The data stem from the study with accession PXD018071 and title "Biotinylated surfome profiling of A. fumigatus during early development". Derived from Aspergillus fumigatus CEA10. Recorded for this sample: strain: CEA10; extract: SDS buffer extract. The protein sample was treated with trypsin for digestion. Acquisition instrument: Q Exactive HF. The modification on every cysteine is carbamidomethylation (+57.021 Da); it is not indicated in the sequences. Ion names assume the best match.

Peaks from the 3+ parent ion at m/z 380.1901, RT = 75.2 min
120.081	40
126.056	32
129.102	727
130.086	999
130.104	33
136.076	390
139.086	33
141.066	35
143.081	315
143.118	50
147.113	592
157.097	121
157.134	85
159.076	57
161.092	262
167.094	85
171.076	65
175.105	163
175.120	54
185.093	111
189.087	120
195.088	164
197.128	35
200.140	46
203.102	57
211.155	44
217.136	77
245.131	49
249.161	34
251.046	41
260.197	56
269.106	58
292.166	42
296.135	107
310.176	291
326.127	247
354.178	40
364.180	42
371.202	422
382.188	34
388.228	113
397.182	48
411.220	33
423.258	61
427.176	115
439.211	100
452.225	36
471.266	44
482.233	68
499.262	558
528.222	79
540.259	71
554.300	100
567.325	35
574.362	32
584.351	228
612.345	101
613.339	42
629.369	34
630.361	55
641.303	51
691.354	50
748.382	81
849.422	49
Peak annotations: y1+ +K 147.11, y2+ +Y 310.18, y3+ +I 423.26, y4+ +M 554.30, y5+ +H 691.35, y6+ +G 748.38, y7+ +T 849.42, b2+ +ST 189.09, y1-H2O+ 129.10, y1-NH3+ 130.09, y2-H2O+ 292.17, b2-H2O+ 171.08, a2+ 161.09, int. TGH 296.14, int. GHM 326.13, int. HMI 382.19, int. TTGH 397.18, int. TGHM 427.18, int. GHMI 439.21, immonium Y 136.08, y1-H2O+ isotope 130.10
Proposed sequence: STTTGHMIYK
ID confidence: very high
Formula: C49H79N13O16S
Calculated monoisotopic mass: 1137.5488 Da
Error: -0.3 ppm
Explained intensity: 53%
Bond coverage: 8 of 9
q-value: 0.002
Species: Aspergillus fumigatus
Measured neutral mass: 1137.548 Da